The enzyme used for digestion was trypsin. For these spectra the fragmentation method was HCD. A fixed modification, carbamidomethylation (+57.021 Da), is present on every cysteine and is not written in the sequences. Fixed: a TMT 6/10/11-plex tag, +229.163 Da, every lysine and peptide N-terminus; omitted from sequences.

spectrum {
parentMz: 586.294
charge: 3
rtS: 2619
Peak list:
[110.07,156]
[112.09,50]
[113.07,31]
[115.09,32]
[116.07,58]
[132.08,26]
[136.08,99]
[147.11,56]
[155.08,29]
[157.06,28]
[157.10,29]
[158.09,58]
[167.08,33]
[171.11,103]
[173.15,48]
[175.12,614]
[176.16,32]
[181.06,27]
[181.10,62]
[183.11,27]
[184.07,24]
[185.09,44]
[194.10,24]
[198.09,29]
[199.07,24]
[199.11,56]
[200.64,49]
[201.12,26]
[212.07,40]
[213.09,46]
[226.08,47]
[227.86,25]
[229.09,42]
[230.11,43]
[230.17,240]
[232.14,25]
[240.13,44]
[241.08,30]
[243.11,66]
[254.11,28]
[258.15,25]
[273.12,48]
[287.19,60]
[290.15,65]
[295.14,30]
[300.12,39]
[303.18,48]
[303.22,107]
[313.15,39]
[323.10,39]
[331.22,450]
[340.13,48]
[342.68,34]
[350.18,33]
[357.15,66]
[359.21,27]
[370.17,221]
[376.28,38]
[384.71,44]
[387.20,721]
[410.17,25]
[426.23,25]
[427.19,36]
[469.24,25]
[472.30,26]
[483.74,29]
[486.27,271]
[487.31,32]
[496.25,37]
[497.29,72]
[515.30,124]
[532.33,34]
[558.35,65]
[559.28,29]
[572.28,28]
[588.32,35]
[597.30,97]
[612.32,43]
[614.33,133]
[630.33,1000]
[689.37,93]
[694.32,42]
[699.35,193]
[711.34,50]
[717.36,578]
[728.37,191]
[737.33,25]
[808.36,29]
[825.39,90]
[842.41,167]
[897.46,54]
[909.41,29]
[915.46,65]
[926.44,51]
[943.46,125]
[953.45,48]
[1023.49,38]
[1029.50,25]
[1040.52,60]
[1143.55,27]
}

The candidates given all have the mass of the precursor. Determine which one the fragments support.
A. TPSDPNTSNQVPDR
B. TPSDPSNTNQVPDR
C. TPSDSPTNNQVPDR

Answer: C

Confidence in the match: 99%
Peak annotations:
* 175.12 = y1
* 290.15 = y2
* 387.20 = y3
* 194.10 = y3^2
* 486.27 = y4
* 614.33 = y5
* 728.37 = y6
* 842.41 = y7
* 943.46 = y8
* 1040.52 = y9
* 331.22 = b1
* 515.30 = b3
* 630.33 = b4
* 717.36 = b5
* 915.46 = b7
* 1029.50 = b8
* 1143.55 = b9
* 158.09 = y1-17
* 273.12 = y2-17
* 370.17 = y3-17
* 469.24 = y4-17
* 597.30 = y5-17
* 711.34 = y6-17
* 825.39 = y7-17
* 926.44 = y8-17
* 1023.49 = y9-17
* 497.29 = b3-18
* 612.32 = b4-18
* 699.35 = b5-18
* 897.46 = b7-18
* 303.22 = a1
* 487.31 = a3
* 689.37 = a5
* 157.10 = internal PS-28
* 167.08 = internal PS-18
* 171.11 = internal PT-28
* 181.10 = internal PT-18
* 185.09 = internal PS
* 199.11 = internal PT
* 213.09 = internal PD
* 229.09 = internal NN
* 243.11 = internal NQ
* 295.14 = internal PTN-18
* 300.12 = internal PSD
* 313.15 = internal PTN
* 357.15 = internal NNQ
* 427.19 = internal PTNN
* 112.09 = Imm-R-17
* 230.17 = tag ion